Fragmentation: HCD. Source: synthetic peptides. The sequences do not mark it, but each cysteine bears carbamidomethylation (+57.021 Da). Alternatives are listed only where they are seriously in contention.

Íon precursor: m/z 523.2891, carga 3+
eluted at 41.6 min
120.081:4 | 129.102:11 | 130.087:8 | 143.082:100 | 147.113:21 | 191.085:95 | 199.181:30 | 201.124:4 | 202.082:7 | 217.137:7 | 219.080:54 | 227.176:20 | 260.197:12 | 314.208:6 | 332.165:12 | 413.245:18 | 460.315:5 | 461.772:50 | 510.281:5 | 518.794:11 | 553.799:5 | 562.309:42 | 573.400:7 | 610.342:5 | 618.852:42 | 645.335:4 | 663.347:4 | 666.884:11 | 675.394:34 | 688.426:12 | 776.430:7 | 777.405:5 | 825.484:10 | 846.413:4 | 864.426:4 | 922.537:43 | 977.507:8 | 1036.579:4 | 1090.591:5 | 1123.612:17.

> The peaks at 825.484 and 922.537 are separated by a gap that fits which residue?
The peaks are 97.053 apart, matching proline (P) with residue mass 97.053.

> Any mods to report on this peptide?
No modification to report.

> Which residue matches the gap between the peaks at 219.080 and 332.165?
Spacing 113.085 -> leucine or isoleucine (L/I), residue mass 113.084.

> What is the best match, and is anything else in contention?
SMLLSNPHDLSLLK - 0.99

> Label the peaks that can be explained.
y1 +K 147.113; y2 +L 260.197; y4 +SL 460.315; y5 +L 573.400; y6 +D 688.426; y7 +H 825.484; y7^2 413.245; y8 +P 922.537; y8^2 461.772; y9 +N 1036.579; y9^2 518.794; y10 +S 1123.612; y10^2 562.309; y11^2 +L 618.852; y12^2 +L 675.394; b2 +SM 219.080; b3 +L 332.165; y1-H2O 129.102; y1-NH3 130.087; y9-NH3^2 510.281; y10-NH3^2 553.799; y11-NH3^2 610.342; y12-NH3^2 666.884; a2 191.085; LL-CO internal 199.181; LS internal 201.124; SN internal 202.082; LL internal 227.176; LLS internal 314.208; PHDLSL internal 663.347

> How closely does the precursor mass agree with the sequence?
The computed m/z is 523.2886; the error is therefore +1.0 ppm.